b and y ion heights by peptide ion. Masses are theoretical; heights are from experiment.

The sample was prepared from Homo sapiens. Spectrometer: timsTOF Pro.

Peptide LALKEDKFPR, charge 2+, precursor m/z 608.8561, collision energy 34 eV
m/z: 791.405; Int: 100 y(6) / m/z: 547.335; Int: 92 y(4) / m/z: 670.377; Int: 84 b(6) / m/z: 662.362; Int: 74 y(5) / m/z: 919.500; Int: 70 y(7)

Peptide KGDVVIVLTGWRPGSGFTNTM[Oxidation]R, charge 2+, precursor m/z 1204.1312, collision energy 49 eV
m/z: 824.524; Int: 100 b(8) / m/z: 1083.489; Int: 88 y(10) / m/z: 842.383; Int: 76 y(7) / m/z: 638.293; Int: 55 y(5) / m/z: 499.287; Int: 24 b(5)

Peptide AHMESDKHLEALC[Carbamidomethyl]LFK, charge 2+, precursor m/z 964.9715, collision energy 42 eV
m/z: 671.245; Int: 100 b(6) / m/z: 209.103; Int: 92 b(2) / m/z: 1460.757; Int: 86 y(12) / m/z: 751.417; Int: 81 y(6) / m/z: 294.181; Int: 80 y(2) / m/z: 407.265; Int: 80 y(3) / m/z: 340.144; Int: 78 b(3) / m/z: 1258.698; Int: 70 y(10) / m/z: 993.544; Int: 61 y(8) / m/z: 469.186; Int: 59 b(4)
m/z: 880.460; Int: 59 y(7) / m/z: 799.340; Int: 47 b(7) / m/z: 1178.526; Int: 44 b(10) / m/z: 1130.603; Int: 41 y(9) / m/z: 680.380; Int: 39 y(5) / m/z: 567.296; Int: 36 y(4) / m/z: 1362.647; Int: 16 b(12)

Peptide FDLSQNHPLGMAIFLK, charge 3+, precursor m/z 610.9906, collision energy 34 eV
m/z: 407.265; Int: 100 y(3) / m/z: 1052.516; Int: 74 b(9) / m/z: 376.187; Int: 68 b(3) / m/z: 260.197; Int: 66 y(2) / m/z: 705.320; Int: 64 b(6) / m/z: 591.386; Int: 56 y(5) / m/z: 722.427; Int: 53 y(6) / m/z: 989.585; Int: 53 y(9) / m/z: 784.935; Int: 52 y(14)^2 / m/z: 263.103; Int: 48 b(2)
m/z: 656.311; Int: 48 b(12)^2 / m/z: 842.379; Int: 48 b(7) / m/z: 563.826; Int: 39 y(10)^2 / m/z: 684.876; Int: 37 y(12)^2 / m/z: 779.448; Int: 35 y(7) / m/z: 296.197; Int: 31 y(5)^2 / m/z: 842.448; Int: 21 y(15)^2 / m/z: 520.349; Int: 20 y(4) / m/z: 728.392; Int: 10 y(13)^2 / m/z: 892.532; Int: 9 y(8)

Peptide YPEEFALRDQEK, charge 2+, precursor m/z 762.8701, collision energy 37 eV
m/z: 404.214; Int: 100 y(3) / m/z: 1121.526; Int: 87 b(9) / m/z: 1378.627; Int: 79 b(11) / m/z: 519.209; Int: 75 b(4) / m/z: 1135.574; Int: 72 y(9) / m/z: 666.277; Int: 69 b(5) / m/z: 1006.532; Int: 68 y(8) / m/z: 261.123; Int: 66 b(2) / m/z: 390.166; Int: 66 b(3) / m/z: 859.463; Int: 65 y(7)
m/z: 737.314; Int: 61 b(6) / m/z: 1361.670; Int: 39 y(11) / m/z: 675.342; Int: 38 y(5) / m/z: 519.241; Int: 37 y(4) / m/z: 1264.617; Int: 31 y(10) / m/z: 788.426; Int: 14 y(6)

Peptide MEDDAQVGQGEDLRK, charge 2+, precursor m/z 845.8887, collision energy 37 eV
m/z: 491.144; Int: 100 b(4) / m/z: 690.240; Int: 96 b(6) / m/z: 902.469; Int: 82 y(8) / m/z: 846.330; Int: 68 b(8) / m/z: 1001.537; Int: 45 y(9) / m/z: 531.325; Int: 38 y(4) / m/z: 789.308; Int: 18 b(7) / m/z: 845.448; Int: 18 y(7)

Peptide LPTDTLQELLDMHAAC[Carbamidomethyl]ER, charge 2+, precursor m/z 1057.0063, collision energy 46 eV
m/z: 535.229; Int: 100 y(4) / m/z: 464.192; Int: 40 y(3) / m/z: 1102.477; Int: 40 y(9) / m/z: 641.350; Int: 35 b(6) / m/z: 528.266; Int: 18 b(5) / m/z: 989.393; Int: 16 y(8)

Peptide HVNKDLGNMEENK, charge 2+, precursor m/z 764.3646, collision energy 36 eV
m/z: 479.272; Int: 100 b(4) / m/z: 261.156; Int: 96 y(2) / m/z: 237.135; Int: 77 b(2) / m/z: 821.346; Int: 76 y(7) / m/z: 594.299; Int: 73 b(5) / m/z: 1009.488; Int: 64 b(9) / m/z: 764.405; Int: 53 b(7) / m/z: 519.241; Int: 50 y(4) / m/z: 878.448; Int: 40 b(8) / m/z: 1138.531; Int: 34 b(10)
m/z: 934.430; Int: 33 y(8) / m/z: 707.383; Int: 31 b(6) / m/z: 1291.595; Int: 19 y(11) / m/z: 390.198; Int: 14 y(3) / m/z: 650.281; Int: 14 y(5) / m/z: 764.324; Int: 14 y(6) / m/z: 1049.457; Int: 14 y(9) / m/z: 1267.574; Int: 14 b(11)

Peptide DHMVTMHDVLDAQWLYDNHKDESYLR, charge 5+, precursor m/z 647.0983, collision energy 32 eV
m/z: 533.726; Int: 100 b(9)^2 / m/z: 484.192; Int: 84 b(8)^2 / m/z: 647.781; Int: 71 b(11)^2 / m/z: 720.331; Int: 65 y(11)^2 / m/z: 524.265; Int: 59 y(8)^2 / m/z: 776.873; Int: 39 y(12)^2 / m/z: 590.268; Int: 35 b(10)^2 / m/z: 715.290; Int: 31 b(6) / m/z: 1179.529; Int: 31 b(10) / m/z: 426.678; Int: 30 b(7)^2
m/z: 683.300; Int: 30 b(12)^2 / m/z: 581.286; Int: 29 y(9)^2 / m/z: 451.266; Int: 27 y(3) / m/z: 253.093; Int: 26 b(2) / m/z: 747.329; Int: 25 b(13)^2 / m/z: 288.203; Int: 24 y(2) / m/z: 852.349; Int: 23 b(7) / m/z: 538.298; Int: 22 y(4) / m/z: 667.341; Int: 22 y(5) / m/z: 869.913; Int: 22 y(13)^2
m/z: 584.250; Int: 21 b(5) / m/z: 638.799; Int: 21 y(10)^2 / m/z: 910.463; Int: 19 y(7) / m/z: 455.735; Int: 19 y(7)^2 / m/z: 782.368; Int: 19 y(6) / m/z: 896.911; Int: 17 b(15)^2 / m/z: 1066.444; Int: 16 b(9) / m/z: 483.202; Int: 14 b(4) / m/z: 1294.555; Int: 13 b(11) / m/z: 1161.507; Int: 11 b(19)^2
m/z: 840.369; Int: 11 b(14)^2 / m/z: 384.134; Int: 10 b(3) / m/z: 1083.516; Int: 10 y(17)^2 / m/z: 1276.592; Int: 9 y(10) / m/z: 967.376; Int: 5 b(8) / m/z: 1047.522; Int: 4 y(8)

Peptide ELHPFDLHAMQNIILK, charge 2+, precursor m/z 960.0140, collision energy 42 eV
m/z: 373.281; Int: 100 y(3) / m/z: 380.193; Int: 78 b(3) / m/z: 600.408; Int: 66 y(5) / m/z: 852.425; Int: 46 b(7) / m/z: 1060.521; Int: 36 b(9) / m/z: 260.197; Int: 33 y(2) / m/z: 728.466; Int: 30 y(6)

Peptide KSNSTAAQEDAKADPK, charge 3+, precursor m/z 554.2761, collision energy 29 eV
m/z: 244.166; Int: 100 y(2) / m/z: 558.325; Int: 52 y(5) / m/z: 709.331; Int: 51 b(14)^2 / m/z: 629.362; Int: 49 y(6) / m/z: 757.858; Int: 39 b(15)^2 / m/z: 873.431; Int: 37 y(8) / m/z: 516.733; Int: 31 b(10)^2 / m/z: 651.818; Int: 29 b(13)^2 / m/z: 744.389; Int: 25 y(7) / m/z: 501.249; Int: 23 y(9)^2
m/z: 437.219; Int: 20 y(8)^2 / m/z: 660.331; Int: 18 b(7) / m/z: 1001.490; Int: 18 y(9) / m/z: 1032.459; Int: 17 b(10) / m/z: 518.257; Int: 11 b(5) / m/z: 766.863; Int: 8 y(15)^2 / m/z: 917.432; Int: 8 b(9)

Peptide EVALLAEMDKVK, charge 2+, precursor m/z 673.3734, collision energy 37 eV
m/z: 933.507; Int: 100 y(8) / m/z: 820.423; Int: 81 y(7) / m/z: 300.155; Int: 44 b(3) / m/z: 620.344; Int: 37 y(5) / m/z: 229.118; Int: 31 b(2) / m/z: 374.276; Int: 30 y(3) / m/z: 489.303; Int: 29 y(4) / m/z: 246.181; Int: 27 y(2) / m/z: 749.386; Int: 24 y(6) / m/z: 526.324; Int: 22 b(5)
m/z: 413.239; Int: 21 b(4) / m/z: 597.361; Int: 21 b(6) / m/z: 1117.629; Int: 18 y(10) / m/z: 1046.591; Int: 16 y(9) / m/z: 1216.697; Int: 11 y(11)